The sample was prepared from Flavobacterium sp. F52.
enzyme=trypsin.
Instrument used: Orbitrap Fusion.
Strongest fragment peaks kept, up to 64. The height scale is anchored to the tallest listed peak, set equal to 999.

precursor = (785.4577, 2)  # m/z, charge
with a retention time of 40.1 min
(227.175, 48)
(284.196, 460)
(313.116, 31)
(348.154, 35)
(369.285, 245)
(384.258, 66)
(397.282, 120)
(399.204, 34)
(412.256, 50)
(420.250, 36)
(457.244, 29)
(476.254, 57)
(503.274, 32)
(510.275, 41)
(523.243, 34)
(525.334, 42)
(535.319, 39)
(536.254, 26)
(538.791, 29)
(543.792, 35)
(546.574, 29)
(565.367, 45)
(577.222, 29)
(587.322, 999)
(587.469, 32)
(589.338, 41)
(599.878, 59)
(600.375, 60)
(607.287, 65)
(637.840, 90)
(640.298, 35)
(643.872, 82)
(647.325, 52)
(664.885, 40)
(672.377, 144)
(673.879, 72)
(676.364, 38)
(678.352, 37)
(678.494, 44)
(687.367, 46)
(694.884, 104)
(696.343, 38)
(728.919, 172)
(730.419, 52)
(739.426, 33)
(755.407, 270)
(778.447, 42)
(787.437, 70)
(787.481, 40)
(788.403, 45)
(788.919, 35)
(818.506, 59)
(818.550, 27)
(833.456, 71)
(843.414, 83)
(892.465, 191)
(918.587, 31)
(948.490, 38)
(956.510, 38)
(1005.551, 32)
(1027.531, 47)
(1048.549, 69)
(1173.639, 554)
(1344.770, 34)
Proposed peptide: IIGIPALHGYGFIAK
Estimated confidence: 99%
Could also be: none
Elemental formula: C77H120N18O17
Calculated monoisotopic mass: 1568.9079 Da
Precursor error: -4.5 ppm
Intensity explained: 61%
Cleavages seen: 9 of 14
Precursor neutral mass: 1568.901 Da
Residues whose order the peaks leave open: G9-Y10, G11-K15
Fragment annotation:
y5: 535.319
y7: 755.407
y8: 892.465
y9: 1005.551
y9++: 503.274
y10++: 538.791
y11: 1173.639
y11++: 587.322
y12++: 643.872
y13++: 672.377
y14++: 728.919
b2: 227.175
b3: 284.196
b4: 397.282
b6: 565.367
a4: 369.285